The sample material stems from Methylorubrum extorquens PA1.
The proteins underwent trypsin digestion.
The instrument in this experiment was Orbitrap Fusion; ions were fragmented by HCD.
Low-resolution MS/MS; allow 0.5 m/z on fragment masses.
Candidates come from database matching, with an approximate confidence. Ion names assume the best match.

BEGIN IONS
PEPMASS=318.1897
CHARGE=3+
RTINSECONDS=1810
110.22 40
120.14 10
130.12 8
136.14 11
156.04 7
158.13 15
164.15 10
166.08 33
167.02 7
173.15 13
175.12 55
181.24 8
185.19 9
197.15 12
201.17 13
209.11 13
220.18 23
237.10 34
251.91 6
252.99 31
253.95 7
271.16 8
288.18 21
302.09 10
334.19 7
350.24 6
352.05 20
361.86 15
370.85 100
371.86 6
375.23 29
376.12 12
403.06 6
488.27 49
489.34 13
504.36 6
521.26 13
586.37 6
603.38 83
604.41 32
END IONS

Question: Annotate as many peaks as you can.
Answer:
mz,ion
110.22,imm. H
158.13,y1-NH3+
175.12,y1+
185.19,a2+
271.16,y2-NH3+
288.18,y2+
302.09,y5++
350.24,b3+
361.86,y6-H2O++
370.85,y6++
375.23,y3+
488.27,y4+
489.34,y4+ isotope
586.37,y5-NH3+
603.38,y5+
604.41,y5+ isotope

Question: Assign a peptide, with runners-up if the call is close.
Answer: IVHDLSLR
P(correct): 99%

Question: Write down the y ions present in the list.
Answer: y1, y2, y3, y4, y5 and y6.

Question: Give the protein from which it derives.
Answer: ATP-binding protein Uup (uup, A0AAX3W9Y0), residues 298 to 305; number of other genes with the same peptide: 1.

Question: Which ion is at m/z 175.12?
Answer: m/z 175.12 = y1+; the last residue (R), charge 1+.